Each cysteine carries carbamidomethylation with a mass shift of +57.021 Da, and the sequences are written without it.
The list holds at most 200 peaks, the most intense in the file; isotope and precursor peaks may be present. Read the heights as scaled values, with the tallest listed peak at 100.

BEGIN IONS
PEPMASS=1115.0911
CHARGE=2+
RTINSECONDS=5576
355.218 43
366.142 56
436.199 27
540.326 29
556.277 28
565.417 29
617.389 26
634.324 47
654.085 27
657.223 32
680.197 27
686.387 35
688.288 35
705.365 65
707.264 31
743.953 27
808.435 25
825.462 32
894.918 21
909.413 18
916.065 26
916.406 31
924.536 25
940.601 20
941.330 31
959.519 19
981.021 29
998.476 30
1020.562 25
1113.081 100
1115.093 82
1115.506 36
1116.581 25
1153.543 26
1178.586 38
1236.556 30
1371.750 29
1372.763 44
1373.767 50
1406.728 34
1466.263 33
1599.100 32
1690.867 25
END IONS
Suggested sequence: ALNIQWVVQMIEVADGLMAK, tentative, 60% / other, tentative, 40%
Precursor neutral mass: 2228.168 Da
What each peak is:
y6	634.324
y7	705.365
b7-NH3	808.435
b7	825.462
b8	924.536
precursor 2+	1115.093

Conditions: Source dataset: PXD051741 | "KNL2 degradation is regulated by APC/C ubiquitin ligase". The sample originates from Arabidopsis thaliana. Experimental condition: extract: IgG bead affinity purification, in-gel tryptic digest. Digest: trypsin. Mass spectrometer: maXis.